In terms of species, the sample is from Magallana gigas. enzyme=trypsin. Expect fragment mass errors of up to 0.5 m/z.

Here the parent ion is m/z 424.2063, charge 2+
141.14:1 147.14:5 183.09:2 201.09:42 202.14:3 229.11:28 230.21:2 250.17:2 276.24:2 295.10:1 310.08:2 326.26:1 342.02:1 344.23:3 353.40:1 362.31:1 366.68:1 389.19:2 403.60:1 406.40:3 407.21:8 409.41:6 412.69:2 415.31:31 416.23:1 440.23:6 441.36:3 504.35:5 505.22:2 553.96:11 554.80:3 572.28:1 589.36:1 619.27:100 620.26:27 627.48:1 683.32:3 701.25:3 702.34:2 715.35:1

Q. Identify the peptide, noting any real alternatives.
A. DLDDLEK
Assignment confidence: 0.99

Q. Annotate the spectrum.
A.
- 147.14: y1
- 201.09: a2
- 229.11: b2
- 276.24: y2
- 344.23: b3
- 415.31: prec-H2O++
- 504.35: y4
- 505.22: y4 isotope
- 619.27: y5
- 620.26: y5 isotope
- 683.32: b6-H2O
- 701.25: b6
- 702.34: b6 isotope

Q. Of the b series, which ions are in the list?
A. b2, b3 and b6.

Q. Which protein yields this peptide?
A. Membrane progestin receptor beta (CGI_10006465, K1QQV7), residues 113 to 119 (shared; other genes: 2).

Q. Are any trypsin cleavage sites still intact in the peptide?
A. Zero missed sites.